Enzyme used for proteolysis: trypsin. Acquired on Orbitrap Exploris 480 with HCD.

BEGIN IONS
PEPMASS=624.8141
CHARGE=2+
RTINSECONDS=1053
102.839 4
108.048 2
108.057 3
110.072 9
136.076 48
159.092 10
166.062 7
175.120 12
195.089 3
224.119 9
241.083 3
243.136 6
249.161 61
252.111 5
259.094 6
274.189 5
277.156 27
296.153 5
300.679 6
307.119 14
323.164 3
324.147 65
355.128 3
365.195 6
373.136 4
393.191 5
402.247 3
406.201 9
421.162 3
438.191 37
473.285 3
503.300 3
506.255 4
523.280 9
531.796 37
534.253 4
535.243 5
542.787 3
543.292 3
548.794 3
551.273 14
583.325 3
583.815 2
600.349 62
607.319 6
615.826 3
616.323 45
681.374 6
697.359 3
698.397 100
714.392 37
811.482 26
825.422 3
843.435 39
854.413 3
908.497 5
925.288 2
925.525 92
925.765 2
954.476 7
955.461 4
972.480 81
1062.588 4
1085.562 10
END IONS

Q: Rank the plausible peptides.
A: YLEENPTQVR, probability 90%

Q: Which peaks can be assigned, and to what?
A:
136.076: immonium Y
175.120: y1
241.083: EE-H2O internal
243.136: LE internal
249.161: a2
259.094: EE internal
274.189: y2
277.156: b2
300.679: y5(2+)
355.128: EEN-H2O internal
373.136: EEN internal
402.247: y3
406.201: b3
503.300: y4
535.243: b4
543.292: y9(2+)
583.325: y5-NH3
600.349: y5
697.359: y6-NH3
714.392: y6
825.422: y7-H2O
843.435: y7
954.476: y8-H2O
955.461: y8-NH3
972.480: y8
1085.562: y9
Looks chimeric with: WHNIPQGQLR (2+, m/z 624.84): b2 324.147, b3 438.191, y4 473.285, b4 551.273, y6 698.397, y7 811.482, y8 925.525, y9 1062.588